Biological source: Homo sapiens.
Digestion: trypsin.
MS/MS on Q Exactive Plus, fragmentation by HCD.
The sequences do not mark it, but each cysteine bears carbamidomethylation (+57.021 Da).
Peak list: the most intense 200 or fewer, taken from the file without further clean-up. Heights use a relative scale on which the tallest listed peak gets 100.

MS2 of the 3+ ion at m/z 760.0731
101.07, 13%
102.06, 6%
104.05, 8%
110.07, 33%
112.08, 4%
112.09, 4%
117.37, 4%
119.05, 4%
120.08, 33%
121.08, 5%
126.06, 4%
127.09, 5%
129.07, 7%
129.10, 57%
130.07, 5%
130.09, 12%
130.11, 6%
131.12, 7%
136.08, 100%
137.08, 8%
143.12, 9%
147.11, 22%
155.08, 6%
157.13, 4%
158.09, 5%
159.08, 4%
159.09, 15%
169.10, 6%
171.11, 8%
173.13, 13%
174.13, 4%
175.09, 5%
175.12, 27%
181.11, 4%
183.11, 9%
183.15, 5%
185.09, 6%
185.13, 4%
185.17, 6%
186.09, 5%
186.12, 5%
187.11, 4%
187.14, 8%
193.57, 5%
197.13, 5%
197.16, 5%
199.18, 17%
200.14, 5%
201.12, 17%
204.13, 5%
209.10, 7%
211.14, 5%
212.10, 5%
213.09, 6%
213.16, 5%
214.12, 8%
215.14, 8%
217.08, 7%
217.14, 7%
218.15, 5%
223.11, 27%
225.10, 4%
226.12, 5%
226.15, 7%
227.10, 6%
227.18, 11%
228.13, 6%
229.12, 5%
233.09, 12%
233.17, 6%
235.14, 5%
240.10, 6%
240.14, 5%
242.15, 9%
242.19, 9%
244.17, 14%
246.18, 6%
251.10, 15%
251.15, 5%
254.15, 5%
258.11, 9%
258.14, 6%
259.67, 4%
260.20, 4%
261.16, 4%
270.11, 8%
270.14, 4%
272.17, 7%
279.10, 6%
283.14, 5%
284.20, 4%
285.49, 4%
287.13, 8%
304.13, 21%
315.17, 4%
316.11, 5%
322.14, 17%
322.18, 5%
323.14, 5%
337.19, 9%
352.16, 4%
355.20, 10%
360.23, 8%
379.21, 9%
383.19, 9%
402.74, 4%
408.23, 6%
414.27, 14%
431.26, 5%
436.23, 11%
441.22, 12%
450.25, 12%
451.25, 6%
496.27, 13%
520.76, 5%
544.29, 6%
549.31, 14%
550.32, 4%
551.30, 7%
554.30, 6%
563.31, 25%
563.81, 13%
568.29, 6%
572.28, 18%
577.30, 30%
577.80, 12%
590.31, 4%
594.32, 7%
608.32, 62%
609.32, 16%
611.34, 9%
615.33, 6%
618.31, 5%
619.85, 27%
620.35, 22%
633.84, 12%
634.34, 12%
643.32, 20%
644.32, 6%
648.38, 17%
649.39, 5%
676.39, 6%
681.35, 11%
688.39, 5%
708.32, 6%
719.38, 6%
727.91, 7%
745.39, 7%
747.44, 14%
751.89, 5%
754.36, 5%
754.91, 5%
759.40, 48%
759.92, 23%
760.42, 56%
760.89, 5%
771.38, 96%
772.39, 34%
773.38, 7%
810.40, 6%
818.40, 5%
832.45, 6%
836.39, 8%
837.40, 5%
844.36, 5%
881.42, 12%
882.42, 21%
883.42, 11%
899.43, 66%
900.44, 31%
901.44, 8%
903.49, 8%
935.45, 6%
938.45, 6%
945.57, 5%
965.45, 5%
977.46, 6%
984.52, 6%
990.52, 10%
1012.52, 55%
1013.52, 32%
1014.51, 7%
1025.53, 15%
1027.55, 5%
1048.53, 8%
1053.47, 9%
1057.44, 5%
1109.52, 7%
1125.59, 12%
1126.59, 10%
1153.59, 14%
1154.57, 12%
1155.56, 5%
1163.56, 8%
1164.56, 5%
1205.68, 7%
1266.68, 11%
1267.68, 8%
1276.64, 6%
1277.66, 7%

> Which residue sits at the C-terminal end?
Arginine, R.

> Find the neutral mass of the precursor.
2277.197 Da. Working: subtract the proton mass 1.00728 from the m/z, then multiply by 3.

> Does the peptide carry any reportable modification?
Yes. On the peptide: deamidation on N9.

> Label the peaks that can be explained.
175.12 [y1 +R]; 322.18 [y2 +F]; 379.21 [y3 +G]; 450.25 [y4 +A]; 551.30 [y5 +T]; 608.32 [y6 +G]; 771.38 [y7 +Y]; 899.43 [y8 +Q]; 1012.52 [y9 +L]; 1125.59 [y10 +I]; 563.31 [y10++]; 619.85 [y11++ +L]; 251.10 [b2 +YS]; 322.14 [b3 +A]; 572.28 [b5 +LH]; 643.32 [b6 +A]; 520.76 [b10++]; 1153.59 [b11 +L]; 577.30 [b11++]; 1266.68 [b12 +I]; 633.84 [b12++]; 158.09 [y1-NH3]; 590.31 [y6-H2O]; 754.36 [y7-NH3]; 881.42 [y8-H2O]; 882.42 [y8-NH3]; 441.22 [y8-H2O++]; 554.30 [y10-H2O++]; 611.34 [y11-NH3++]; 745.39 [y14-H2O++]; 233.09 [b2-H2O]; 304.13 [b3-H2O]; 568.29 [b11-H2O++]; 223.11 [a2]; 544.29 [a5]; 615.33 [a6]; 129.07 [int(AG)]; 143.12 [int(GL-CO)]; 157.13 [int(AL-CO)]; 171.11 [int(GL)]; 181.11 [int(HA-CO)]; 185.09 [int(PN[Deamidated]-CO)]; 185.13 [int(AL)]; 199.18 [int(LI-CO)]; 200.14 [int(AK)]; 209.10 [int(HA)]; 213.09 [int(PN[Deamidated])]; 226.15 [int(KP)]; 227.18 [int(LI)]; 242.15 [int(LQ)]; 251.15 [int(LH)]; 270.11 [int(PN[Deamidated]G)]; 284.20 [int(GLI)]; 287.13 [int(GTAG)]; 383.19 [int(PN[Deamidated]GL)]; 496.27 [int(PN[Deamidated]GLI)]; 101.07 [immonium Q]; 110.07 [immonium H]; 112.09 [immonium R-NH3]; 120.08 [immonium F]; 136.08 [immonium Y]; 121.08 [immonium F M+1]; 137.08 [immonium Y M+1]; 323.14 [b3 M+1]; 451.25 [y4 M+1]; 563.81 [y10++ M+1]; 577.80 [b11++ M+1]; 609.32 [y6 M+1]; 620.35 [y11++ M+1]; 634.34 [b12++ M+1]; 644.32 [b6 M+1]; 772.39 [y7 M+1]; 883.42 [y8-NH3 M+1]; 900.44 [y8 M+1]; 901.44 [y8 M+2]; 1013.52 [y9 M+1]; 1126.59 [y10 M+1]; 1267.68 [b12 M+1]

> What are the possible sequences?
YSALHAKPN[Deamidated]GLILQYGTAGFR
Est. probability: 90%
Other candidates: -

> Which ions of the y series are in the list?
y1, y2, y3, y4, y5, y6, y7, y8, y9, y10 and y11.

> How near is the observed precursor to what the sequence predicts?
That is an error of +3.0 ppm, since the calculated m/z is 760.0708.

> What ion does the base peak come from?
The ion immonium Y gives the peak at m/z 136.08; it corresponds to the immonium ion of tyrosine.